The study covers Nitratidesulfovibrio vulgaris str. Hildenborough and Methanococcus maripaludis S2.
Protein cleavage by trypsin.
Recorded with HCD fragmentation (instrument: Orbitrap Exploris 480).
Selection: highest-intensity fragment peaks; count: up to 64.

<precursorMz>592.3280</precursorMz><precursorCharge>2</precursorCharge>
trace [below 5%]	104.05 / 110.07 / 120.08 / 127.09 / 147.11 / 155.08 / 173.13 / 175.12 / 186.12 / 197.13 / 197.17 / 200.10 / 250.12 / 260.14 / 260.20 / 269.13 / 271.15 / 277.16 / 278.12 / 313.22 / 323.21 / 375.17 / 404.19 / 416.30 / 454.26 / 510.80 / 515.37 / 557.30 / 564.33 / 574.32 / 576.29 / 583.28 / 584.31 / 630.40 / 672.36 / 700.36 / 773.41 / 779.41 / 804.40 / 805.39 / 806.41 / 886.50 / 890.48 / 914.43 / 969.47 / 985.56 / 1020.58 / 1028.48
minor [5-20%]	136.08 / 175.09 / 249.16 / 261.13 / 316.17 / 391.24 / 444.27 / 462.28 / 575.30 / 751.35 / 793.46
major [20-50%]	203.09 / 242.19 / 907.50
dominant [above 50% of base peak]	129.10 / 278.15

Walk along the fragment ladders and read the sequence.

The precursor at m/z 592.3280 with charge 2+ has a neutral mass of 1182.641 Da.

The y-ion series, read from the C-terminus, with a start of 19.018 (water plus a proton):
y1 147.11: +128.09 = K
y3 416.30: +269.19 = a gap that could be L/I + R
y4 515.37: +99.07 = V
y5 630.40: +115.03 = D
y6 793.46: +163.06 = Y
y7 907.50: +114.04 = N
y8 1020.58: +113.08 = L/I
Mass difference, last y ion to MH+: 163.07 = Y

Combined: YLNYDV<269.19>K. These steps give only the mass of each gap. I and L are not distinguished.

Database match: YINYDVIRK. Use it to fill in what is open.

269.19 Da is IR, whose residues add up to 269.185.
Whole peptide: calculated 1182.640 Da, measured 1182.641.

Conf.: 0.99
Fragment ions: 129.10: y1-H2O | 136.08: Y immonium | 147.11: y1 | 249.16: a2 | 277.16: b2 | 416.30: y3 | 454.26: y7++ | 510.80: y8++ | 515.37: y4 | 630.40: y5 | 793.46: y6 | 890.48: y7-NH3 | 907.50: y7 | 1020.58: y8